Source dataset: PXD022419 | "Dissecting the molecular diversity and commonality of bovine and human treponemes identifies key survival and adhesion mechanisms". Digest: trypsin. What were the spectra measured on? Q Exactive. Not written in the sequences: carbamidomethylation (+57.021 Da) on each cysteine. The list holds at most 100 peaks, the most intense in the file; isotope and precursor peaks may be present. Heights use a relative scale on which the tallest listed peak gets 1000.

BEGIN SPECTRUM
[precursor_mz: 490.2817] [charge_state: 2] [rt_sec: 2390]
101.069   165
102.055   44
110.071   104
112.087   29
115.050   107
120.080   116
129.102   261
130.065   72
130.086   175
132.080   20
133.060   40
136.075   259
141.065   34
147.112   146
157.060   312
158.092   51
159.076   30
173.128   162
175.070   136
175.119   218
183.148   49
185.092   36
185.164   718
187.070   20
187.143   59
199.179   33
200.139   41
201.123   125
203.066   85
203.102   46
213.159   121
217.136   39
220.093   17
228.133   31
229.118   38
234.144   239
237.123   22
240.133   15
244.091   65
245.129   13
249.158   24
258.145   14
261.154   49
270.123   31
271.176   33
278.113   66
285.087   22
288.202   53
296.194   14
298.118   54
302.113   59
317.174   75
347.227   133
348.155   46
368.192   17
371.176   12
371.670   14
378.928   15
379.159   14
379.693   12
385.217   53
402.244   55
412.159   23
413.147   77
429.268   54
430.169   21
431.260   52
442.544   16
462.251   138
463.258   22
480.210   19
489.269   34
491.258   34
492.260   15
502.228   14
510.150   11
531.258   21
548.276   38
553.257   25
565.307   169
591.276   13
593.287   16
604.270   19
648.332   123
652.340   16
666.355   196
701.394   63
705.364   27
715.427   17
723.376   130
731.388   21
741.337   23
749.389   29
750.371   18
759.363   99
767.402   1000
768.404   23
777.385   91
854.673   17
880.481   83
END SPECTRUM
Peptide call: VITTYNLR
Match probability: 99%
Formula: C44H74N12O13
Bond coverage: 7 of 7
Protein match: Uncharacterized protein (HMPREF9195_02279, A0AA87TE37)
Location: 381-388
Precursor neutral mass: 978.549 Da
Order not fixed by the main ion series: none
Annotated peaks: 767.402 (y6), 185.164 (a2), 136.075 (Y immonium), 175.119 (y1), 666.355 (y5), 565.307 (y4), 213.159 (b2), 880.481 (y7), 402.244 (y3), 385.217 (y3-NH3), 288.202 (y2), 158.092 (y1-NH3), 548.276 (y4-NH3), 271.176 (y2-NH3), 749.389 (y6-H2O), 112.087 (R-NH3 immonium), 768.404 (y6+i), 480.210 (internal TTYN), 750.371 (y6-NH3), 296.194 (b3-H2O), 379.159 (internal TYN)